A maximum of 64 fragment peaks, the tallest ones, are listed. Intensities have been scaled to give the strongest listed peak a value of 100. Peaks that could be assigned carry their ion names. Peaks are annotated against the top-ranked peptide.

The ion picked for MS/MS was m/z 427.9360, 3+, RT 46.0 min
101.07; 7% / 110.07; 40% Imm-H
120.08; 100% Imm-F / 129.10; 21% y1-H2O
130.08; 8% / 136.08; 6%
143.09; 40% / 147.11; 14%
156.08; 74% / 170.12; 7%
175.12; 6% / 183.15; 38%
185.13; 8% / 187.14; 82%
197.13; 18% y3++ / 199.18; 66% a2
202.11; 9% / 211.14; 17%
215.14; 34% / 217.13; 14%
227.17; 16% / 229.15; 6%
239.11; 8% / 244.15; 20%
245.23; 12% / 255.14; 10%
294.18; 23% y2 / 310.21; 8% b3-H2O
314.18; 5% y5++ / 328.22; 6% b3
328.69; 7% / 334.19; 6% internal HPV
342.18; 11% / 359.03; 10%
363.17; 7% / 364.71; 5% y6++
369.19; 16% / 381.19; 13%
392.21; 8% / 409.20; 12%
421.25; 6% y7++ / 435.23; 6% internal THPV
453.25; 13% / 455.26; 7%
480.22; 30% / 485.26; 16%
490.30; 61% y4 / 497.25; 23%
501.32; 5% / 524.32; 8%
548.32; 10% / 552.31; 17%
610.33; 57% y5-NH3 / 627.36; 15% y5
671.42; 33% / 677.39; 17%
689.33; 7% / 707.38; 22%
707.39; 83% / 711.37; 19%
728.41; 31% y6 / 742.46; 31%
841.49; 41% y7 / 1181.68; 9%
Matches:
1) LLTLLTHPVFK (99%)
Calculated mass: 1280.7856 Da | Mass error: +0.4 ppm

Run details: Peptides were produced with trypsin as the protease.